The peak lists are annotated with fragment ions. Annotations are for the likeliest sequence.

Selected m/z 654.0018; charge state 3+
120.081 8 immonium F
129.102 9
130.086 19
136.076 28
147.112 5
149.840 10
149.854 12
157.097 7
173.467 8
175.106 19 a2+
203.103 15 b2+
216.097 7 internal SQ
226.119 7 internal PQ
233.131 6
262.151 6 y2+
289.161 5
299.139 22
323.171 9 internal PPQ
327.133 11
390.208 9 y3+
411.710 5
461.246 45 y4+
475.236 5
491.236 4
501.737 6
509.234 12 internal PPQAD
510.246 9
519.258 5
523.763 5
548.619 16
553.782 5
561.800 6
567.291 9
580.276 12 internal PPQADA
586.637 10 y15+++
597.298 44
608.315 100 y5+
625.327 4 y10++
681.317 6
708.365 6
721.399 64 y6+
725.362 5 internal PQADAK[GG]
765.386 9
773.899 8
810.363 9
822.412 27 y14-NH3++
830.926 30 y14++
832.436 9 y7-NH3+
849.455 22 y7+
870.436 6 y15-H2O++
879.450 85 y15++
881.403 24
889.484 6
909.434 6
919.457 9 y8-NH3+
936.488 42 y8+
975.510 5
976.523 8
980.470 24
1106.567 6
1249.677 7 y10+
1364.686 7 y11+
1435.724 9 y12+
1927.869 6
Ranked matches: {"TTPPQADAK[GG]SQLFAQSR": "99%"}
Elemental formula: C83H134N26O29; Backbone bonds with an ion: 12 of 16; Protein match: Acyl-CoA dehydrogenase family member 11 (Acad11, Q80XL6); Precursor neutral mass: 1958.984 Da; Residues the ladder does not order: P4-Q5, A8-K9, S16-R17

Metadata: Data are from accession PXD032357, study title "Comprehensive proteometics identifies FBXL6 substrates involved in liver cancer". Material from Mus musculus was analysed. Experimental condition: material: liver tissue; health: tumour-adjacent tissue. The protease used was trypsin. Fragmentation was carried out by HCD, with Orbitrap Fusion as the instrument.